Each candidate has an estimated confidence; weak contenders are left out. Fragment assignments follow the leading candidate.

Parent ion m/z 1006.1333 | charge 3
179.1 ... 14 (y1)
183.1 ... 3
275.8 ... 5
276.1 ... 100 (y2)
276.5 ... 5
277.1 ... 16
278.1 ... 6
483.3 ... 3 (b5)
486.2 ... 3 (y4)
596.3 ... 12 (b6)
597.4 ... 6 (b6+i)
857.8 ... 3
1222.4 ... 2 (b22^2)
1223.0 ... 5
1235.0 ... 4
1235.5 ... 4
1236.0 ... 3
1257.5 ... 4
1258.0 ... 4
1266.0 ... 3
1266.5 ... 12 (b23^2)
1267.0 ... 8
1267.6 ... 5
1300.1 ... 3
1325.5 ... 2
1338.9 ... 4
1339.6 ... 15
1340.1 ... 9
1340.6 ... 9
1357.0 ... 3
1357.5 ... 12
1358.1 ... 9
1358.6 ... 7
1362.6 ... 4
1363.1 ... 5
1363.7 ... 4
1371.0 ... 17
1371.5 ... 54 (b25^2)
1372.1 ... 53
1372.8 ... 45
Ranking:
1. SGKPLLPFATGPPTEC(cam)M(ox)RDENESPIPC(cam) | leaning
Neutral mass: 3015.378 Da

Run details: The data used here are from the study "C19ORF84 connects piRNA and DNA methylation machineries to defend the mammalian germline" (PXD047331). Taxonomy: Mus musculus. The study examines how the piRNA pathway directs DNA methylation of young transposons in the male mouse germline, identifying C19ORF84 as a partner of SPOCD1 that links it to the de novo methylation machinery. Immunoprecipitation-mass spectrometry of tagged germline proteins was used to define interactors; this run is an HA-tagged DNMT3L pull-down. Cleaved with trypsin. For these measurements the instrument was Orbitrap Fusion Lumos and fragmentation was done by HCD. Fragment masses are of low resolution, good to about 0.5 m/z.